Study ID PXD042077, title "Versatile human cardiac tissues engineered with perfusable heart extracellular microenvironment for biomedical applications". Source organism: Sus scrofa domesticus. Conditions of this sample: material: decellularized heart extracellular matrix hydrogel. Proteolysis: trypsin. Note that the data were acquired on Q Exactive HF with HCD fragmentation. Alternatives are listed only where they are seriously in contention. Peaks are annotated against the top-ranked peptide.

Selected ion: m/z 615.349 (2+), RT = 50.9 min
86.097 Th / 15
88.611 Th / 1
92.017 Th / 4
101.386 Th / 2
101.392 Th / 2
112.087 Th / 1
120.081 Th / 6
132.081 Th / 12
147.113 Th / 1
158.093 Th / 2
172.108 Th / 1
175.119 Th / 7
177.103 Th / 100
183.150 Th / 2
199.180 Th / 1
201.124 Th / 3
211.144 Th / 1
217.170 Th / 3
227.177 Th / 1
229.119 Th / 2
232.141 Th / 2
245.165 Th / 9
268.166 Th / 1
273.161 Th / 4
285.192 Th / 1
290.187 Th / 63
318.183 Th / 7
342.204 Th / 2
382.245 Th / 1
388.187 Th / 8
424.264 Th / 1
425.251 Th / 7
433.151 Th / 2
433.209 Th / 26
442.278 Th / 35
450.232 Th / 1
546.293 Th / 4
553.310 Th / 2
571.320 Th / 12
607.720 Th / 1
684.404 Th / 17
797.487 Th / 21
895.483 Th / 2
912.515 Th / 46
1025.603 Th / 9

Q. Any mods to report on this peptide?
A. Yes. The peptide carries the following: carbamidomethylation on the N-terminus.

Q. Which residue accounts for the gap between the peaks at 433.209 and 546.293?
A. A residue mass of 113.084, that of leucine or isoleucine (L/I), matches the observed gap of 113.084.

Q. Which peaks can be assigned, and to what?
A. 175.12 -> y1 +R | 232.14 -> y2 +G | 442.28 -> y4 +PL | 571.32 -> y5 +E | 684.40 -> y6 +L | 797.49 -> y7 +L | 912.52 -> y8 +D | 1025.60 -> y9 +L | 318.18 -> b2 +[Carbamidomethyl]-FL | 433.21 -> b3 +D | 546.29 -> b4 +L | 158.09 -> y1-NH3 | 424.26 -> y4-H2O | 425.25 -> y4-NH3 | 553.31 -> y5-H2O | 895.48 -> y8-NH3 | 177.10 -> a1 | 290.19 -> a2 | 183.15 -> int PL-CO | 199.18 -> int LL-CO | 201.12 -> int LD-CO | 211.14 -> int PL | 227.18 -> int LL | 229.12 -> int LD | 268.17 -> int PLG | 342.20 -> int LDL | 86.10 -> imm(L/I) | 112.09 -> imm(R-NH3) | 120.08 -> imm(F)

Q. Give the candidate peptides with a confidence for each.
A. {"[Carbamidomethyl]-FLDLLEPLGR": 0.85}

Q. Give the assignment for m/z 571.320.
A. The ion y5 accounts for m/z 571.320: the last 5 residues (EPLGR), charge 1+.

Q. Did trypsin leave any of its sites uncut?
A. The peptide contains none.

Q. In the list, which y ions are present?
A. y1, y2, y4, y5, y6, y7, y8 and y9.